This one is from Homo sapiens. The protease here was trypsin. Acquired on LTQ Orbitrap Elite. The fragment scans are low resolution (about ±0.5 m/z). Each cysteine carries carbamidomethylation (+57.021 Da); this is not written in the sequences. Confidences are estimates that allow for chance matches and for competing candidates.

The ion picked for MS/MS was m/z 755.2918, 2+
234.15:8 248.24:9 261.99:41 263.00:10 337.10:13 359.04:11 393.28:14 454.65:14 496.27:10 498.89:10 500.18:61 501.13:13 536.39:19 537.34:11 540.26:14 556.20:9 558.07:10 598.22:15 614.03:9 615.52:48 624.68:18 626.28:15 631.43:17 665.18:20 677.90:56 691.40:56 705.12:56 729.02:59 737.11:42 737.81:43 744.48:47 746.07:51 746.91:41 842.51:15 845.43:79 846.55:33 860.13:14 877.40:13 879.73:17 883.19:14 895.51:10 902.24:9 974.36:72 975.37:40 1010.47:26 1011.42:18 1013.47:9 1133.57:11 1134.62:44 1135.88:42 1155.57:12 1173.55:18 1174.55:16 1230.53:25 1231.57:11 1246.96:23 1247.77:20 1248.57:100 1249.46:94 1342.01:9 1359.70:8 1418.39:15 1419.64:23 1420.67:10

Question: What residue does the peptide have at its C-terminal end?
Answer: That is lysine (K).

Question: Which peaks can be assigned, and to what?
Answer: [(337.10, "y(3)"), (500.18, "y(4)"), (615.52, "y(5)"), (744.48, "y(6)"), (845.43, "y(7)"), (974.36, "y(8)"), (1134.62, "y(9)"), (1248.57, "y(10)"), (705.12, "y(11)(2+)"), (261.99, "b(2)"), (536.39, "b(4)"), (665.18, "b(5)"), (895.51, "b(7)"), (1010.47, "b(8)"), (1173.55, "b(9)"), (1230.53, "b(10)"), (1359.70, "b(11)"), (359.04, "b(3)-NH3"), (877.40, "b(7)-H2O"), (1155.57, "b(9)-H2O"), (234.15, "a(2)"), (746.07, "precursor-H2O(2+)"), (501.13, "y(4) 13C"), (846.55, "y(7) 13C"), (975.37, "y(8) 13C"), (1011.42, "b(8) 13C"), (1174.55, "b(9) 13C"), (1231.57, "b(10) 13C"), (1249.46, "y(10) 13C")]

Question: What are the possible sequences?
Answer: TCNCETEDYGEK[Label:2H(4)] (0.99)